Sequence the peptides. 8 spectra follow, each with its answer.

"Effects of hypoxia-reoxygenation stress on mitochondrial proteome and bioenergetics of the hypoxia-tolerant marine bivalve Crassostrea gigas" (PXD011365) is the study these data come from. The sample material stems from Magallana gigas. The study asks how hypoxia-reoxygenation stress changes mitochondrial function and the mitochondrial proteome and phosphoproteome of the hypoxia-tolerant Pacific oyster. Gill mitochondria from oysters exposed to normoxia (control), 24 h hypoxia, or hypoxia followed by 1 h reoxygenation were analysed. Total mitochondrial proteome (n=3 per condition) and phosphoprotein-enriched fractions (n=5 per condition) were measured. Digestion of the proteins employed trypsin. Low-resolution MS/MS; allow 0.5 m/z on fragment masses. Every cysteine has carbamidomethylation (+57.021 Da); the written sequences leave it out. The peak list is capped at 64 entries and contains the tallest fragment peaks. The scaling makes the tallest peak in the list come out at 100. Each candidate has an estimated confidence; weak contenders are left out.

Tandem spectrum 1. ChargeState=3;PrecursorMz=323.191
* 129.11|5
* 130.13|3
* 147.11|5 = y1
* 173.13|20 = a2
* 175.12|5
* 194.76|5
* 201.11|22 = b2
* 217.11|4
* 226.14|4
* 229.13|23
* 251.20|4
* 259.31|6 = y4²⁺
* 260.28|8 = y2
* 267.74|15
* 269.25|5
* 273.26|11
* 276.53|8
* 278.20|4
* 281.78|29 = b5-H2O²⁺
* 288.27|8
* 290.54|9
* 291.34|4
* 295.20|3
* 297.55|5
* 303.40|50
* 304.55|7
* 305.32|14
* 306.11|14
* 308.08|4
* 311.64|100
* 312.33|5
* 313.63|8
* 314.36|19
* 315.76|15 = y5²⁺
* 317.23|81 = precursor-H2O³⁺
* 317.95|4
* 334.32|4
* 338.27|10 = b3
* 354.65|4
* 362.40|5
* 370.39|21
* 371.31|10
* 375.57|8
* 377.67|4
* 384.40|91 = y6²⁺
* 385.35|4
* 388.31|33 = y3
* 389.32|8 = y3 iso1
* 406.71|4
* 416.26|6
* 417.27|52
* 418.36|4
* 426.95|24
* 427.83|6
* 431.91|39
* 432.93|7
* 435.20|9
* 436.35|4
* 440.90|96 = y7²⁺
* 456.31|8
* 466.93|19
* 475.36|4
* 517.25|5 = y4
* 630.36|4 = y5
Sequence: SLHIEQIK
Reliability: very strong
Chemical formula: C43H74N12O13 | Theoretical neutral mass: 966.5498 Da | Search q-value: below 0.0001 | Measured neutral mass: 966.551 Da

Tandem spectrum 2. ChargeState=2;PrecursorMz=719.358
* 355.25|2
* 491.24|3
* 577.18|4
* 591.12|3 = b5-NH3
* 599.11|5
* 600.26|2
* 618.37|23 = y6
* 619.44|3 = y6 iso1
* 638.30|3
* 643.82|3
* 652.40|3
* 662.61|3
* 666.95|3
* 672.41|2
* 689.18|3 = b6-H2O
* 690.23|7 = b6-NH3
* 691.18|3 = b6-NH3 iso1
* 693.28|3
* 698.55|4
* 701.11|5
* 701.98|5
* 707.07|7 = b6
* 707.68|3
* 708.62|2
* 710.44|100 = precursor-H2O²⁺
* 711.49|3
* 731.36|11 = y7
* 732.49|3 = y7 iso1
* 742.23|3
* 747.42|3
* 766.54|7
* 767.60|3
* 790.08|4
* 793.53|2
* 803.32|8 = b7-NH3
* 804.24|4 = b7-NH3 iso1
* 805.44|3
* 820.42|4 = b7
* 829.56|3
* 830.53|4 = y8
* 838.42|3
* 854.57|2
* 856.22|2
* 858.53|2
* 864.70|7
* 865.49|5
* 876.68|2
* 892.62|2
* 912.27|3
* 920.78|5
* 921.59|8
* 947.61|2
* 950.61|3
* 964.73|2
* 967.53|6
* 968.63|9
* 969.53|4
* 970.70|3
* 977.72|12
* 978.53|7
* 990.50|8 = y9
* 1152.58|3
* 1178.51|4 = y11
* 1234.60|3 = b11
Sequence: QMGMCVLPFGIGK
Reliability: very strong
Chemical formula: C63H104N16O16S3 | Theoretical neutral mass: 1436.6978 Da | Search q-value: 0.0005 | Measured neutral mass: 1436.701 Da

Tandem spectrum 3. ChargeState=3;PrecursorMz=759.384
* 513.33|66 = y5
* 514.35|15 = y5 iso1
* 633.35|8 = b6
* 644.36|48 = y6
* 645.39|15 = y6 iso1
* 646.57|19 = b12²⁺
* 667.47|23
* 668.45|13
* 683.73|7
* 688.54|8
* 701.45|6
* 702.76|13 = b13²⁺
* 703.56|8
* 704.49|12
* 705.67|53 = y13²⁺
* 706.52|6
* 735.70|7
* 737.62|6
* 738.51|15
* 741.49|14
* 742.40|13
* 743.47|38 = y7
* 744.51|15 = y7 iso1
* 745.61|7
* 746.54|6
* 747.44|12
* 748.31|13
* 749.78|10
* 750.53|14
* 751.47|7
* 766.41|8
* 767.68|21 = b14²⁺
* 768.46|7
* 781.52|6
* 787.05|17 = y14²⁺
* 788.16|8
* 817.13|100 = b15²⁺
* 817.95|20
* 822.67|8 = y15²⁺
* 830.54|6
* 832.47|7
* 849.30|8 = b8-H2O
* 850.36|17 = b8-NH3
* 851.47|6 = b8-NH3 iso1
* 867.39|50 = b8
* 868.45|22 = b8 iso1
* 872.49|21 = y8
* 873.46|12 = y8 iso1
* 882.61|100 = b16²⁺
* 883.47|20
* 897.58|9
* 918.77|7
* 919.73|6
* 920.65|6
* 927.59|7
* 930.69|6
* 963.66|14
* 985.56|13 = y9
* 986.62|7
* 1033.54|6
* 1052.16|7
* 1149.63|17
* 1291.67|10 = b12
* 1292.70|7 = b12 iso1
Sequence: SGCTNIAYPDLVIEVMPAGLR
Reliability: strong
Chemical formula: C99H162N26O31S2 | Theoretical neutral mass: 2275.1341 Da | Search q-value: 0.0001 | Measured neutral mass: 2275.130 Da

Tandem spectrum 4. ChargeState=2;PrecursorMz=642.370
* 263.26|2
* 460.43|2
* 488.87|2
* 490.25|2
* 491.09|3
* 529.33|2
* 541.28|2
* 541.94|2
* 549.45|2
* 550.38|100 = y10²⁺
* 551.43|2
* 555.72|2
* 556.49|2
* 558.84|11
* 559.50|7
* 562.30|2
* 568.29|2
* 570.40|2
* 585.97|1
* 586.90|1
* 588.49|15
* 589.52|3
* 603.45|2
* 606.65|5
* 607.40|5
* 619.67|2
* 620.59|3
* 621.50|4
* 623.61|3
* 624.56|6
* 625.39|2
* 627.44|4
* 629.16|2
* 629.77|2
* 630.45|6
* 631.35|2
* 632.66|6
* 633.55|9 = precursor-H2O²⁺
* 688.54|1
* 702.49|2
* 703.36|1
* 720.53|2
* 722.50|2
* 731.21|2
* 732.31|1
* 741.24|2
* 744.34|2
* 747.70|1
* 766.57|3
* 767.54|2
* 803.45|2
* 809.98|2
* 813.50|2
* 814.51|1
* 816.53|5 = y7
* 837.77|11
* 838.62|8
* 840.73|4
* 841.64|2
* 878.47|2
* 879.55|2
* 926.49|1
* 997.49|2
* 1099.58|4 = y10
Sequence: ALPSVNLELATR
Reliability: very strong
Chemical formula: C56H98N16O18 | Theoretical neutral mass: 1282.7245 Da | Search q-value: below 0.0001 | Measured neutral mass: 1282.725 Da

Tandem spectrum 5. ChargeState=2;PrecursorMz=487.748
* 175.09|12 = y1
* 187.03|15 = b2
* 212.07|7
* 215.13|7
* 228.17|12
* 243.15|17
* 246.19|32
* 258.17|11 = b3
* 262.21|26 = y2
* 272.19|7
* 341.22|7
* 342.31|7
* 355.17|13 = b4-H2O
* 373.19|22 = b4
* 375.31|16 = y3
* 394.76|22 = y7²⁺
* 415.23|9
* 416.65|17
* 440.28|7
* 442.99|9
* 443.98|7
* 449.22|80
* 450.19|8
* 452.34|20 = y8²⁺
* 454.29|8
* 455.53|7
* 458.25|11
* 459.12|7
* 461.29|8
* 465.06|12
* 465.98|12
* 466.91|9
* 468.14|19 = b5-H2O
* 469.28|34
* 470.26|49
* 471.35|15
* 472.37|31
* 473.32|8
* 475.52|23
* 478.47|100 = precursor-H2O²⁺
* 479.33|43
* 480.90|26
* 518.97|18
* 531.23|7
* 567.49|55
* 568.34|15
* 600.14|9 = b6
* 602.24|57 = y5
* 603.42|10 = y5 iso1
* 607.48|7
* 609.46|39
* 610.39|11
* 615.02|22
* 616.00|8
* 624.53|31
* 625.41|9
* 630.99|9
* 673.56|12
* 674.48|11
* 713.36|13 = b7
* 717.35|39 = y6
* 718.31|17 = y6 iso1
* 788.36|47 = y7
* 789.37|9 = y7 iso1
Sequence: ADADINLSR
Reliability: very strong
Chemical formula: C39H67N13O16 | Theoretical neutral mass: 973.4829 Da | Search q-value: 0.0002 | Measured neutral mass: 973.481 Da

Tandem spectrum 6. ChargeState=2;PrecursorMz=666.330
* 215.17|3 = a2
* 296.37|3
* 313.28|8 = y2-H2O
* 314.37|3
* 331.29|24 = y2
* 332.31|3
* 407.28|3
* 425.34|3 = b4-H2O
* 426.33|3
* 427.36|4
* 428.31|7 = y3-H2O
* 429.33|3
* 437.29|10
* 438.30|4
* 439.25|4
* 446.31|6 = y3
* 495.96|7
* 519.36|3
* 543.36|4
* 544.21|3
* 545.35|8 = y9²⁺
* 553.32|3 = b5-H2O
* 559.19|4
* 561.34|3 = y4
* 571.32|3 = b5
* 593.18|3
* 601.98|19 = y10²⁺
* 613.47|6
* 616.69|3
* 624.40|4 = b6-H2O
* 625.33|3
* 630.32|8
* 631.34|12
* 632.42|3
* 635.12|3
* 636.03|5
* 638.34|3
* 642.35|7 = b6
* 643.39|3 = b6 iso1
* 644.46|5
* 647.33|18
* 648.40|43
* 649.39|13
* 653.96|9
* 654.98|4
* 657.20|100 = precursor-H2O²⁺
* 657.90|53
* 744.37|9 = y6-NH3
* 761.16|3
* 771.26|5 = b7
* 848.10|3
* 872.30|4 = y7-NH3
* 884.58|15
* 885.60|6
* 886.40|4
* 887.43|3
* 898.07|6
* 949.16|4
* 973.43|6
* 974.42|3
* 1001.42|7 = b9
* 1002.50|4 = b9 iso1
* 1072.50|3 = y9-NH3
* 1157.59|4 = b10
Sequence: EIVTQAEDDRR
Reliability: very strong
Chemical formula: C53H90N18O22 | Theoretical neutral mass: 1330.6477 Da | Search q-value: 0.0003 | Measured neutral mass: 1330.645 Da

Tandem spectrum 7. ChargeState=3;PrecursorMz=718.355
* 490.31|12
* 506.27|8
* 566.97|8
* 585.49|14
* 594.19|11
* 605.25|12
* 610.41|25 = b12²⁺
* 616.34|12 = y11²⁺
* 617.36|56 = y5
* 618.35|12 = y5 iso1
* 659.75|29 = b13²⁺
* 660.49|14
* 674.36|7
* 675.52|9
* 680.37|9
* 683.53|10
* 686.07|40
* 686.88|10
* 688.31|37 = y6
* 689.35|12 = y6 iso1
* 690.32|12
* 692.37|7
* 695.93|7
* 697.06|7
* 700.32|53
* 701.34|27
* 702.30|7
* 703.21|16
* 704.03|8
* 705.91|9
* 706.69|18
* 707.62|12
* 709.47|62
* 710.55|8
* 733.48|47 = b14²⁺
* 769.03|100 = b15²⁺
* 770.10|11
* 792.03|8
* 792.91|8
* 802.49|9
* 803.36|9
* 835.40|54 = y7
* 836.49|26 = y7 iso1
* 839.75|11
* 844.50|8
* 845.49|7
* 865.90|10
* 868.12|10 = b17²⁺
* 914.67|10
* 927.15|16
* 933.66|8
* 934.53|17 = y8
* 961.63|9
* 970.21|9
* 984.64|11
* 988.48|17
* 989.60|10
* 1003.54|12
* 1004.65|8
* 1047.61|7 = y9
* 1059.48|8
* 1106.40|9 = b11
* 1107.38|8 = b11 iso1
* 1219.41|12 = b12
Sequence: ATNMMGSDNLAIVFAPTLMR
Reliability: strong
Chemical formula: C92H153N25O28S3 | Theoretical neutral mass: 2152.0479 Da | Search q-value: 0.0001 | Measured neutral mass: 2152.043 Da

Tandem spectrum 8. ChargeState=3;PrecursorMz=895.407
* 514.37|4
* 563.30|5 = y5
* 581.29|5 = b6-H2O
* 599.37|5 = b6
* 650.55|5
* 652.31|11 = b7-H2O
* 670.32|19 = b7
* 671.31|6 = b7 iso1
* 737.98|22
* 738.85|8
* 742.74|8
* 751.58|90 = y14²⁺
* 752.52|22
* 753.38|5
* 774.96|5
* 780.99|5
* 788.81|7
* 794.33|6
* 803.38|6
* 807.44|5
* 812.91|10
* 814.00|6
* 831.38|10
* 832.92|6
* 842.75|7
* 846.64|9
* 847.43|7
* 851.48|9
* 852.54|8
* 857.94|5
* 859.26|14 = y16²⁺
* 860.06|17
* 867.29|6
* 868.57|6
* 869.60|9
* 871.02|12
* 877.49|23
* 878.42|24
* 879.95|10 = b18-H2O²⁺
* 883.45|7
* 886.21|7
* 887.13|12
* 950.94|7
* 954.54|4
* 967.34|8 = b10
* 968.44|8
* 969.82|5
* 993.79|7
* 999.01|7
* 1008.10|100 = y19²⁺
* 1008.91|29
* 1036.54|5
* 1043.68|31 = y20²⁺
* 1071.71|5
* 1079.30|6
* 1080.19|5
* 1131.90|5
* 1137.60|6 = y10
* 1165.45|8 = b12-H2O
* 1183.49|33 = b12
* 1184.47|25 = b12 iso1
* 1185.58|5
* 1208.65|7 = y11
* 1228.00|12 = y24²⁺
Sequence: TEPEAAAPAESEPPVATQEESAESEK
Reliability: strong
Chemical formula: C111H174N28O49 | Theoretical neutral mass: 2683.1984 Da | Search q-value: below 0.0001 | Measured neutral mass: 2683.199 Da